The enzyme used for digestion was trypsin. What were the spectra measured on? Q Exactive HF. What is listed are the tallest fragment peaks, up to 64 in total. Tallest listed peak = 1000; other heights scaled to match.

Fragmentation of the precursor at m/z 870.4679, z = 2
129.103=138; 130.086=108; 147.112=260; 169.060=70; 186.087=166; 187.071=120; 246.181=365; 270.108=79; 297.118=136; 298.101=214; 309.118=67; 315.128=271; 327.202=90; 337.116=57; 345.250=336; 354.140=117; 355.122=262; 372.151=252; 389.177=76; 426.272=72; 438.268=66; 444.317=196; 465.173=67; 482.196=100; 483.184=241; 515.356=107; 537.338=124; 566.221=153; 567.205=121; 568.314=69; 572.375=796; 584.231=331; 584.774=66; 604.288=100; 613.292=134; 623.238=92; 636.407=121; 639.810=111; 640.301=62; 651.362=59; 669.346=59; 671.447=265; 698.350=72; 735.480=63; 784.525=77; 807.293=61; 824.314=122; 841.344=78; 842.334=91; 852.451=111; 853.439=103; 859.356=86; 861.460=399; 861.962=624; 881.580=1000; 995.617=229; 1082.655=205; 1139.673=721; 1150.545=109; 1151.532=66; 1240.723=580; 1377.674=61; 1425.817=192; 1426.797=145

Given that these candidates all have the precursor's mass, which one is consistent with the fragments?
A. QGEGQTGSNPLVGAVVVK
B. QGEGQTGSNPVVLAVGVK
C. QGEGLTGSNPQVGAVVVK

A.

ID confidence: 0.99
Peak identities: y(1) (147.112) | y(2) (246.181) | y(3) (345.250) | y(4) (444.317) | y(5) (515.356) | y(6) (572.375) | y(7) (671.447) | y(8) (784.525) | y(9) (881.580) | y(10) (995.617) | y(11) (1082.655) | y(12) (1139.673) | y(13) (1240.723) | y(15) (1425.817) | b(2) (186.087) | b(3) (315.128) | b(4) (372.151) | b(9) (859.356) | y(1)-H2O (129.103) | y(1)-NH3 (130.086) | b(2)-NH3 (169.060) | b(3)-H2O (297.118) | b(3)-NH3 (298.101) | b(4)-H2O (354.140) | b(4)-NH3 (355.122) | b(5)-H2O (482.196) | b(5)-NH3 (483.184) | b(6)-NH3 (584.231) | b(9)-H2O (841.344) | b(9)-NH3 (842.334) | b(12)-H2O (1150.545) | b(12)-NH3 (1151.532) | b(15)-H2O (1377.674) | p-H2O 2+ (861.460) | p-NH3 2+ (861.962) | int GE (187.071) | int VGAV (327.202) | int PLVGA (438.268) | int PLVGAV (537.338)